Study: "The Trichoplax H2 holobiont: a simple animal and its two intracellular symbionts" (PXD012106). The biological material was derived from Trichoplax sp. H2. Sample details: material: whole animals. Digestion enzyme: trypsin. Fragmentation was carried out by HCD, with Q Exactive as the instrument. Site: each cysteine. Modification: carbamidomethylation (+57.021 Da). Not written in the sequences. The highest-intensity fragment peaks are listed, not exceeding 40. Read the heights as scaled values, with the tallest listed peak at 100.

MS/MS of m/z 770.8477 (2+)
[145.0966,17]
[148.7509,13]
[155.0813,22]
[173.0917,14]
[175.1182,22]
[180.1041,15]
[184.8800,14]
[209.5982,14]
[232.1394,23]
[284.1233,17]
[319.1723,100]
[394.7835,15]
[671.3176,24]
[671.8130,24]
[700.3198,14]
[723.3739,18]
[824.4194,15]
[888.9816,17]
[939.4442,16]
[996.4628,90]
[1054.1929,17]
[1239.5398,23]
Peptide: ATEDQGDTYQISGR (0.99)
Formula: C62H97N19O27
Calculated mass: 1539.6801 Da
Precursor mass error: +0.5 ppm
Backbone bonds with an ion: 9 of 13
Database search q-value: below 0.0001
Protein: OB domain-containing protein (TRIADDRAFT_32825, B3SBM1)
Protein positions: 12-25
Neutral mass: 1539.681 Da
Residues the ladder does not order: A1-T2, D4-Q5, Y9-I11
Annotated peaks: a2 at 145.0966, b2-H2O at 155.0813, b2 at 173.0917, y1 at 175.1182, y2 at 232.1394, b3-H2O at 284.1233, y3 at 319.1723, y6 at 723.3739, y7 at 824.4194, y8 at 939.4442, y9 at 996.4628, y11 at 1239.5398